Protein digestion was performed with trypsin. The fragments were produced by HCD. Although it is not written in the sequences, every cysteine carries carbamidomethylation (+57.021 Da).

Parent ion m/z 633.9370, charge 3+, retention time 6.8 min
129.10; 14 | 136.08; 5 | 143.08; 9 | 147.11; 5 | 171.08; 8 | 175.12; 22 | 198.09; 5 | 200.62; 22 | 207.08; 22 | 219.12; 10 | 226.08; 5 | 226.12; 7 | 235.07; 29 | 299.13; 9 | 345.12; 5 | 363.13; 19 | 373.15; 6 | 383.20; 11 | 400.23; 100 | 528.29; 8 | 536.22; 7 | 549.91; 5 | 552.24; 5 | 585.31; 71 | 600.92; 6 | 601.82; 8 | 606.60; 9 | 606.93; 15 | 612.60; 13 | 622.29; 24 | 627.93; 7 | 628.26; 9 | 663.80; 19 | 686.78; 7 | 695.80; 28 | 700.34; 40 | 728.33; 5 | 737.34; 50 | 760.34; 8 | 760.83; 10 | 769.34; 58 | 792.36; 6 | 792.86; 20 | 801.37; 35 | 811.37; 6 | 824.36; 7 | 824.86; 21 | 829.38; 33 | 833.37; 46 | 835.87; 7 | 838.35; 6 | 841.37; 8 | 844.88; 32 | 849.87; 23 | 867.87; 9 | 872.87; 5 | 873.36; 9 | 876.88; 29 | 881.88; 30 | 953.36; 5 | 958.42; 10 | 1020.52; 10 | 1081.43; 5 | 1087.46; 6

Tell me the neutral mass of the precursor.
The value is 1898.789 Da, the product of (m/z − 1.00728) and 3.

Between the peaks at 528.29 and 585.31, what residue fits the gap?
The gap amounts to 57.02; the matching residue is glycine (G) at residue mass 57.02.

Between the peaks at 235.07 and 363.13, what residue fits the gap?
Here the gap is 128.06, a match for glutamine (Q) with its residue mass of 128.06.

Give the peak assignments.
y1 +R (175.12), y3 +PQ (400.23), y3++ (200.62), y4 +Q (528.29), y5 +G (585.31), y6 +D (700.34), y7 +E (829.38), y8 +E (958.42), y9 +E (1087.46), y10++ +R (622.29), y11++ +M(ox) (695.80), y12++ +F (769.34), y13++ +Q (833.37), y14++ +S (876.88), b2 +M(ox)S (235.07), b3 +Q (363.13), b8++ (536.22), y3-NH3 (383.20), y7-H2O (811.37), y11-CH4SO++ (663.80), y12-CH4SO++ (737.34), y12-H2O++ (760.34), y12-NH3++ (760.83), y13-CH4SO++ (801.37), y13-H2O++ (824.36), y13-NH3++ (824.86), y14-CH4SO++ (844.88), y14-H2O++ (867.87), b2-CH4SO (171.08), b3-CH4SO (299.13), b3-H2O (345.12), a2 (207.08), p-CH4SO+++ (612.60), p-H2O+++ (627.93), p-NH3+++ (628.26), internal-QP (226.12)

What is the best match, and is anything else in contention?
M(ox)SQFM(ox)REEEDGQPQR
Match probability: 0.99